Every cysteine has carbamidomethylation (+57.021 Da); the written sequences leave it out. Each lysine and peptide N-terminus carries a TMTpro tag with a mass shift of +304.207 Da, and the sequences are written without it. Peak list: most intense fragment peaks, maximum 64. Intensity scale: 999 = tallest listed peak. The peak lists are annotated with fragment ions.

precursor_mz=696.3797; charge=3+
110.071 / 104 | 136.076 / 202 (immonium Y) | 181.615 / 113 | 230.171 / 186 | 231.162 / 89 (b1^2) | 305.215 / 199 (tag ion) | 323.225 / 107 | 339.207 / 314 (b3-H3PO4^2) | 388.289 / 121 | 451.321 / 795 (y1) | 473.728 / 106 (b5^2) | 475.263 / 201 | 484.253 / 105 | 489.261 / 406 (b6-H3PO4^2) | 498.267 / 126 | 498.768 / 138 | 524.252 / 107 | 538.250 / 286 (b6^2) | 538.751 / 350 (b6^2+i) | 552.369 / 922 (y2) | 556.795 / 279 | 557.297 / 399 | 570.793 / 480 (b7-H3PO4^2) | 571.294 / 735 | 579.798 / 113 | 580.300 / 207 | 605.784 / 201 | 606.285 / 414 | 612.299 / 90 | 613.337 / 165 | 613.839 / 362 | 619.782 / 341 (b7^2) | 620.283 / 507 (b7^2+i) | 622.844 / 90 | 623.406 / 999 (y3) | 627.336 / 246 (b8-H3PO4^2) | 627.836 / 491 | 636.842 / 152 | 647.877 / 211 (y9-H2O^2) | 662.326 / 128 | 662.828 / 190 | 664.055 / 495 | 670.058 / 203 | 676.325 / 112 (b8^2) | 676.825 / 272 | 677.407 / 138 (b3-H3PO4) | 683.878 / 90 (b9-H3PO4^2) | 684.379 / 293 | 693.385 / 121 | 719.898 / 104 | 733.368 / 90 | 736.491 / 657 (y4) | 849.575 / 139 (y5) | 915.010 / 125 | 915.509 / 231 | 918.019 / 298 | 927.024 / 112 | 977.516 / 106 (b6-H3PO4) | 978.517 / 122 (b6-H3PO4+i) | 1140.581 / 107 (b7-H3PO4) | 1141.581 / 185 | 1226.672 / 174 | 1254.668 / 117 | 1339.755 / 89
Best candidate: RFS(ph)GNEYILATK (prob. 99%)
Calculated mass: 2086.1109 Da; Precursor error: +3.0 ppm; Share of listed intensity explained: 49%; Organism: Mus musculus

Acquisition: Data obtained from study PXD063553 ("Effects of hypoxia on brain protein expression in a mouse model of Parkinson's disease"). The sample comes from Mus musculus. The study tests whether chronic continuous hypoxia (11% oxygen) prevents neurodegeneration in a mouse Parkinson's disease model made by intrastriatal injection of alpha-synuclein preformed fibrils, with alpha-synuclein monomer as the control. Substantia nigra proteomes and phosphoproteomes from four groups (monomer or fibril injection, each under normoxia or hypoxia) were quantified by TMTpro multiplexing. Peptides were generated by digestion with trypsin. The fragments were produced by HCD.